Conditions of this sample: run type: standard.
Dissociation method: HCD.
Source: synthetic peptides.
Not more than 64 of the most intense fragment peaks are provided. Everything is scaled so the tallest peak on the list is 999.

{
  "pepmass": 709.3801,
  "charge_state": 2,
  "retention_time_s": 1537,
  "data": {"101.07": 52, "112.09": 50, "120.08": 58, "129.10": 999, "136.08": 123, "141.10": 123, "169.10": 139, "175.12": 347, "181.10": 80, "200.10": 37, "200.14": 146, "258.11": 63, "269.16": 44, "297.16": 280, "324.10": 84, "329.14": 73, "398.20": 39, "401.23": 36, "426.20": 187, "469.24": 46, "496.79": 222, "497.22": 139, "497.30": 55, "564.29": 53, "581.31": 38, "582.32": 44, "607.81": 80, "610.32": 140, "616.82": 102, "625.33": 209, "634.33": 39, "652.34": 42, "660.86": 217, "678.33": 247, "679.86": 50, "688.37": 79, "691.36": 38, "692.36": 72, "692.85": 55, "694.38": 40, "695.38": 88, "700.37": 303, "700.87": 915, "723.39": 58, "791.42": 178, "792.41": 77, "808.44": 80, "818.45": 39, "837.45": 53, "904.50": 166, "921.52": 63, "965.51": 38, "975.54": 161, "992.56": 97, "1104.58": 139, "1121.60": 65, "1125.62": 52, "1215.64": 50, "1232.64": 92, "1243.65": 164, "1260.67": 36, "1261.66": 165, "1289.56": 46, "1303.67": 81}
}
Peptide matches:
- PAQEALINYSRR (high)
Modifications: none
Chemical formula: C61H100N20O19
Error: -1.2 ppm
Explained intensity: 67%
Cleavages seen: 8 of 11
Neutral mass: 1416.746 Da
Residues the ladder does not order: I7-N8, Y9-R11
Annotation:
imm. Q 101.07
imm. R-NH3 112.09
imm. Y 136.08
a2 141.10
b2 169.10
y1 175.12
int. AQ 200.10
int. QE 258.11
a3 269.16
b3 297.16
int. AQE 329.14
a4 398.20
y3-NH3 401.23
b4 426.20
y8^2 496.79
y4-NH3 564.29
y4 581.31
a6 582.32
b6 610.32
y10-NH3^2 616.82
y10^2 625.33
y11-NH3^2 652.34
y11^2 660.86
y5-NH3 678.33
precursor-H2O^2 700.37
precursor-NH3^2 700.87
y6-NH3 791.42
y6 808.44
b8 837.45
y7-NH3 904.50
y7 921.52
y8-NH3 975.54
y8 992.56
y9-NH3 1104.58
y9 1121.60
a11 1215.64
y10-NH3 1232.64
b11 1243.65
y11-NH3 1303.67